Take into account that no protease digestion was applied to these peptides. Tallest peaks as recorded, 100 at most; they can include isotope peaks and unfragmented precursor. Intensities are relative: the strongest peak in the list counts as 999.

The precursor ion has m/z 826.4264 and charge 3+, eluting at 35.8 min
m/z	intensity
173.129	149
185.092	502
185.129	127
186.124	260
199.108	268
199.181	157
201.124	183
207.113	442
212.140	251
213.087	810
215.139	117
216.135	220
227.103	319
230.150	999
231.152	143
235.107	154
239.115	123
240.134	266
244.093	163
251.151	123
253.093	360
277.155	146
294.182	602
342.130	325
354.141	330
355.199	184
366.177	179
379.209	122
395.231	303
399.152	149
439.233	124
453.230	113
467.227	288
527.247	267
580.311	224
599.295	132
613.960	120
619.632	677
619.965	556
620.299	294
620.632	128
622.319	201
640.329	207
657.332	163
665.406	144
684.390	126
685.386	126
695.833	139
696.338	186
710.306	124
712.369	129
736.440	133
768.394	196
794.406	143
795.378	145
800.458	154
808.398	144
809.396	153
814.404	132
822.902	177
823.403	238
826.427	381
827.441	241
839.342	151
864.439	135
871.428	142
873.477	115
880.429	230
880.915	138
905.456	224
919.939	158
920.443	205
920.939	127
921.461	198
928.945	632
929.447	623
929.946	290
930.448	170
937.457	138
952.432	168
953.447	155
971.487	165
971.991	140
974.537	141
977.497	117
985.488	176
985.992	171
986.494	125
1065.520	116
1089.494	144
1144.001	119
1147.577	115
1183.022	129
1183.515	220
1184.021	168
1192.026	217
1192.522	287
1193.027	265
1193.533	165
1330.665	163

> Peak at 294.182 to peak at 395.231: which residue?
Difference 101.049, in line with threonine (T) (residue mass 101.048).

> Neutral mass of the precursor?
It comes to 2476.257 Da, via (m/z − 1.00728) × 3.

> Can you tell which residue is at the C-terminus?
Phenylalanine, written F.

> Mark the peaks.
294.182 (y2 +KF), 395.231 (y3 +T), 873.477 (y7), 974.537 (y8 +T), 213.087 (b2 +PD), 342.130 (b3 +E), 399.152 (b4 +G), 527.247 (b5 +K), 640.329 (b6 +L), 768.394 (b7 +Q), 905.456 (b8 +H), 453.230 (b8^2), 1147.577 (b10 +LE), 695.833 (b12^2 +NE), 871.428 (b15^2 +LTH), 928.945 (b16^2 +D), 985.488 (b17^2 +I), 277.155 (y2-17), 657.332 (y11-17^2), 622.319 (b6-18), 919.939 (b16-18^2), 920.443 (b16-17^2), 185.092 (a2), 826.427 (parent^3), 354.141 (internal-THD), 366.177 (internal-HDI), 379.209 (internal-LQH), 467.227 (internal-LTHD), 696.338 (b12^2 M+1), 920.939 (b16-17^2 M+1), 929.447 (b16^2 M+1), 929.946 (b16^2 M+2), 930.448 (b16^2 M+3), 985.992 (b17^2 M+1), 986.494 (b17^2 M+2)

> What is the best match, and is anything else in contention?
PDEGKLQHLENELTHDIITKF
Estimated confidence: 0.99
Lower-ranked matches: none in contention

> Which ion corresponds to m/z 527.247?
The peak at m/z 527.247 is assigned to b5, which represents the first 5 residues (PDEGK), charge 1+.